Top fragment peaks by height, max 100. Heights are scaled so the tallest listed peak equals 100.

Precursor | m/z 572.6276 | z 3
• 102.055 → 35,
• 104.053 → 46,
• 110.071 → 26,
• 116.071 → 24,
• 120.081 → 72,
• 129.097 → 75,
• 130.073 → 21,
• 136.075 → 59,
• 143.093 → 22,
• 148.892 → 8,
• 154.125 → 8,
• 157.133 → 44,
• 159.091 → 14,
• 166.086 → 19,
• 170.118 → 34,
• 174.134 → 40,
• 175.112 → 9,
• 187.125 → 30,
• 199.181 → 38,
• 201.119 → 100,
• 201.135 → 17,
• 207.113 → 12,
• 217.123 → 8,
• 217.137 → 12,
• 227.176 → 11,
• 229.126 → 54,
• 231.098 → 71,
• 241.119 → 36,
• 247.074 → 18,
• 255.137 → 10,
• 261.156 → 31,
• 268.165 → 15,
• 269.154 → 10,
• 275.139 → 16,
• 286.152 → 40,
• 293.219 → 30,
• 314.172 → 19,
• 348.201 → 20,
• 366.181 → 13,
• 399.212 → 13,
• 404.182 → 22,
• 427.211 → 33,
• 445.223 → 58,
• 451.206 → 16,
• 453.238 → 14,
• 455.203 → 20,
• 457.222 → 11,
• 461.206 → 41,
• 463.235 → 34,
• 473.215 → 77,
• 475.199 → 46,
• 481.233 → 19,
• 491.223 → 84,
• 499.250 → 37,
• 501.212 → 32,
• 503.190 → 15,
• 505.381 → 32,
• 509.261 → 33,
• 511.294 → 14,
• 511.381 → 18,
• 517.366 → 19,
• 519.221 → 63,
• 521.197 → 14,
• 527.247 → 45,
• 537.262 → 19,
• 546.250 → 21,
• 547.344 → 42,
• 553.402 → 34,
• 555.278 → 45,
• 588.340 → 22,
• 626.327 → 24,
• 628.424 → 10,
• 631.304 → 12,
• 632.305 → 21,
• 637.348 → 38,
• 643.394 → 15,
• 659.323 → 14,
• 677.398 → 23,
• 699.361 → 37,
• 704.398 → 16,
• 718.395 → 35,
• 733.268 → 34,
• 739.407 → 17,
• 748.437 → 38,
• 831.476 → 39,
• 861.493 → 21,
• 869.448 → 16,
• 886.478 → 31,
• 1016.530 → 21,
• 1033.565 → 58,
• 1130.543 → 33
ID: EVIIMDEFLDHLNK
Match confidence: 0.90
Lower-ranked matches: nothing close
Modified residues: none
Elemental formula: C77H122N18O24S
Explained intensity: 15%
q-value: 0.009
Measured neutral mass: 1714.861 Da
Order not fixed by the main ion series: E1-I4, D6-E7, H11-L12, N13-K14
Peak annotations: 102.055 = a(1), 104.053 = immonium M, 110.071 = immonium H, 120.081 = immonium F, 261.156 = y(2), 499.250 = y(8)-18^2, 511.294 = y(4), 626.327 = y(5), 631.304 = y(10)^2, 739.407 = y(6), 869.448 = y(7)-17, 886.478 = y(7), 1130.543 = y(9)

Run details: Enzyme: trypsin.